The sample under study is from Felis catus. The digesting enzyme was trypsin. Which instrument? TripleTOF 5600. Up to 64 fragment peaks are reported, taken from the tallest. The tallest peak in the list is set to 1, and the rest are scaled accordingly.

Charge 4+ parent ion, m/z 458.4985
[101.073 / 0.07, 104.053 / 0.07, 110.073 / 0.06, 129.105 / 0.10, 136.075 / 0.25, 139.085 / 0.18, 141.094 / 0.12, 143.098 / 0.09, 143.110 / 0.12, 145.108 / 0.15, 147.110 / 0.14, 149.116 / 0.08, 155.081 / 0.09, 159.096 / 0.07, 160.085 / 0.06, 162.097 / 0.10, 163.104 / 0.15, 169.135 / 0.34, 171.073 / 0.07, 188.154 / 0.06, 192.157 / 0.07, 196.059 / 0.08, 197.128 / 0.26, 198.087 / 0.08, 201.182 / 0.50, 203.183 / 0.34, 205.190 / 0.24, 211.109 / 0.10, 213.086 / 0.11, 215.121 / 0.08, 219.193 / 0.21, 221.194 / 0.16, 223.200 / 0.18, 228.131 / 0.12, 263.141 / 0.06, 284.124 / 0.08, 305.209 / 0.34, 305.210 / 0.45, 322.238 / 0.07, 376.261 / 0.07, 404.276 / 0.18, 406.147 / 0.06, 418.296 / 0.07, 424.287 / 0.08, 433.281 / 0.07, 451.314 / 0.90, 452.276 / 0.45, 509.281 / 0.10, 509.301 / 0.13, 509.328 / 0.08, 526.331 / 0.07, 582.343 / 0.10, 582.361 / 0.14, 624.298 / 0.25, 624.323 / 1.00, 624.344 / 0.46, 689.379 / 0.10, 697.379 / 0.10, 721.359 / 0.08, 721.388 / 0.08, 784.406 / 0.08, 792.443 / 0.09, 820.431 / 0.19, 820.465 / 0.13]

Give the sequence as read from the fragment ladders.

The precursor ion at m/z 458.4985 carries charge 4+, so its neutral mass is 1829.965 Da.

The y-ion series, read from the C-terminus, with a start of 19.018 (water plus a proton):
y1 451.314: +432.296 = K(+304.21)
y2 582.361: +131.047 = M
y3 697.379: +115.018 = D
y4 784.406: +87.027 = S
MH+ - last y ion: 1046.57 = an unassigned stretch

Beginning at a proton (1.007), read the b ions from the N-terminus:
b1 452.276: +451.269 = F with the terminal +304.21
b2 509.301: +57.025 = G
b3 624.323: +115.022 = D
b4 721.388: +97.065 = P
b5 820.465: +99.077 = V

b 820.465 plus y 784.406 differs from the neutral mass plus two protons by 227.11 = a gap that fits L/I + N, or Q + V (order open)

So far the sequence reads [iTRAQ8plex]-FGDPV[227.11]SDMK[iTRAQ8plex], with masses in place of the unread parts.

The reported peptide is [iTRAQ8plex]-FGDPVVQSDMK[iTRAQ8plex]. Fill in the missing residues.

227.11: VQ, 227.127 by calculation
Calculated mass 1829.981 Da; observed 1829.965 Da.

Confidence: 99%
Identified fragments: 104.053 is Imm-M | 305.210 is whole tag | 424.287 is a1 | 451.314 is y1 | 452.276 is b1 | 509.301 is b2 | 582.361 is y2 | 624.323 is b3 | 697.379 is y3 | 721.388 is b4 | 784.406 is y4 | 792.443 is a5 | 820.465 is b5